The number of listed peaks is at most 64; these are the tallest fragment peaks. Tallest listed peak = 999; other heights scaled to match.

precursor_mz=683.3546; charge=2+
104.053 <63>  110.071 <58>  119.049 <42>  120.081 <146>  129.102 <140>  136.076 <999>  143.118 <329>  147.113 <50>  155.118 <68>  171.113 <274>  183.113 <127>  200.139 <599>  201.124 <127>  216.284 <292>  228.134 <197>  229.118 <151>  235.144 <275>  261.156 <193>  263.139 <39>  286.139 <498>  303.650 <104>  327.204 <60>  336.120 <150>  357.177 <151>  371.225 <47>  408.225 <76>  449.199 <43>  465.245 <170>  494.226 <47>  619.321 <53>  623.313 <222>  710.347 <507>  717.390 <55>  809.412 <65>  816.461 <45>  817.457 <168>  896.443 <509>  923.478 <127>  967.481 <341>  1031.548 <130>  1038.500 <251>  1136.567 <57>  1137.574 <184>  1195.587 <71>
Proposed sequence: GIDLASVSGTGFGGK, very high, 99%
Modifications: none
Elemental formula: C59H96N16O21
Calculated monoisotopic mass: 1364.6936 Da
Matched intensity: 48%
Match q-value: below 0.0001
From protein: Dihydrolipoamide acetyltransferase component of pyruvate dehydrogenase complex (IGS65_008300, A0AAX1K1P2)
Order not fixed by the main ion series: G1-I2, G9-T10
Fragment matches: 147.11: y1, 261.16: y3, 408.23: y4, 465.25: y5, 623.31: y7, 710.35: y8, 809.41: y9, 896.44: y10, 967.48: y11, 1195.59: y13, 171.11: b2, 286.14: b3, 129.10: y1-H2O, 303.65: y7-NH3^2+, 143.12: a2, 201.12: internal ID-CO, 229.12: internal ID, 371.23: internal LASV, 120.08: immonium F

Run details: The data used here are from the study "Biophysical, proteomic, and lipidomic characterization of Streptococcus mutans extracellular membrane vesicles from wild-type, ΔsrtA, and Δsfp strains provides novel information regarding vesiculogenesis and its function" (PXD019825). Species: Streptococcus mutans serotype C. enzyme=trypsin. Acquisition instrument: Q Exactive HF.